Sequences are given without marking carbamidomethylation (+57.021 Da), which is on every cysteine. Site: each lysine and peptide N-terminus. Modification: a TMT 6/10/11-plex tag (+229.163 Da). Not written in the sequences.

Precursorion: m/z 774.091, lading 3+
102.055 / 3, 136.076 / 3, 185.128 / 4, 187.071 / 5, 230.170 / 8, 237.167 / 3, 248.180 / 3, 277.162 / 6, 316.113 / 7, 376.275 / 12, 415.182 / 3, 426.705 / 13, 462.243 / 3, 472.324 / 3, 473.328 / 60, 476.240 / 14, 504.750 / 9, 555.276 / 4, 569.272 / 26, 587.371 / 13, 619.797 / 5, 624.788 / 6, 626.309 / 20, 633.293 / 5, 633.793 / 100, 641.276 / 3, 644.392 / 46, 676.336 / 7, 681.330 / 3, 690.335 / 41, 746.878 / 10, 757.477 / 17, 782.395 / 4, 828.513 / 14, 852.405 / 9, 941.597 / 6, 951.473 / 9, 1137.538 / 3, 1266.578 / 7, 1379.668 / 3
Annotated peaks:
102.055,immonium E
185.128,internal LA
187.071,internal GE
230.170,cleaved tag
237.167,y2²⁺
316.113,internal GEE
376.275,y1
415.182,internal EVGE
426.705,b6²⁺
473.328,y2
476.240,b7²⁺
504.750,b8²⁺
569.272,b9²⁺
587.371,y3
624.788,b10-H2O²⁺
626.309,b4
633.793,b10²⁺
641.276,internal PEVGEE
644.392,y4
681.330,b11-H2O²⁺
690.335,b11²⁺
746.878,b12²⁺
757.477,y5
782.395,b13²⁺
828.513,y6
852.405,b6
941.597,y7
951.473,b7
1137.538,b9
1266.578,b10
1379.668,b11
Sequences that fit:
1) HSGDPEVGEEILAIGNPK: 99%
Explained intensity: 92%
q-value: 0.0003
Source protein: Trypsin-like peptidase domain-containing protein (DQK91_21055, A0A6P1ZCA3)
Organism: Oceanidesulfovibrio marinus
Cleavage: one end was not made by the enzyme
Order not fixed by the main ion series: H1-D4, P5-E6

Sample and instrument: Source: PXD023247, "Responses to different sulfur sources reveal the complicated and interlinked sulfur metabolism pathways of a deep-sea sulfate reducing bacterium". The sample was sourced from Oceanidesulfovibrio marinus. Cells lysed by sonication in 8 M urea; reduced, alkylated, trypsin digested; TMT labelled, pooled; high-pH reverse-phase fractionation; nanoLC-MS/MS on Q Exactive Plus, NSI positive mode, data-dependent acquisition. The sample: run type: fraction series; strain: CS1; material: cells. Protease: trypsin. Setup: Q Exactive Plus, HCD.